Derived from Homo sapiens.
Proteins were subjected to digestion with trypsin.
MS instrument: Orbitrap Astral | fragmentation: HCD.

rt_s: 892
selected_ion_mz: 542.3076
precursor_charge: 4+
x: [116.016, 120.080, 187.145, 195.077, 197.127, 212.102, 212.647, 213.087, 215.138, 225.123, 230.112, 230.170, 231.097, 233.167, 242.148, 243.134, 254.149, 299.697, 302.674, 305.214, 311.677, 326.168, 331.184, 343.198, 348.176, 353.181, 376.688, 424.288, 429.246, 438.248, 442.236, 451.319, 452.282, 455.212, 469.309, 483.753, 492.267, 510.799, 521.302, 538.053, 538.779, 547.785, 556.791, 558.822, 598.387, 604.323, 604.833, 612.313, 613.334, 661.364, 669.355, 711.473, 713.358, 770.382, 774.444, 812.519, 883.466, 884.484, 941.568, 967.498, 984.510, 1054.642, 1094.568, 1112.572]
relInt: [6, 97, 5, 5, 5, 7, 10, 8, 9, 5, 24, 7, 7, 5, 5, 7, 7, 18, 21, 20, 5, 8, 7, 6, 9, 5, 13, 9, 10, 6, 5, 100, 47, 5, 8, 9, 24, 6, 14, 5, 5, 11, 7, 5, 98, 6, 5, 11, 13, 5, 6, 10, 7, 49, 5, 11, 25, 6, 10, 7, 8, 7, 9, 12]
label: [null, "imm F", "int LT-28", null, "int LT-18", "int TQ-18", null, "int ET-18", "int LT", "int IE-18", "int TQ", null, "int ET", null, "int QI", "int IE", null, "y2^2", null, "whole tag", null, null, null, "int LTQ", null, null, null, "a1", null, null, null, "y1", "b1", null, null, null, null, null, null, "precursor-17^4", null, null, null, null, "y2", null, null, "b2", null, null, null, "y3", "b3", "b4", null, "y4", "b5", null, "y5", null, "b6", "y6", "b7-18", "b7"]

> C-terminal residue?
K = lysine.

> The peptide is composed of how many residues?
It has 13 residues.

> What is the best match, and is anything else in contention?
* [TMTpro]-FC[Carbamidomethyl]TGLTQIETLFK[TMTpro] (very high)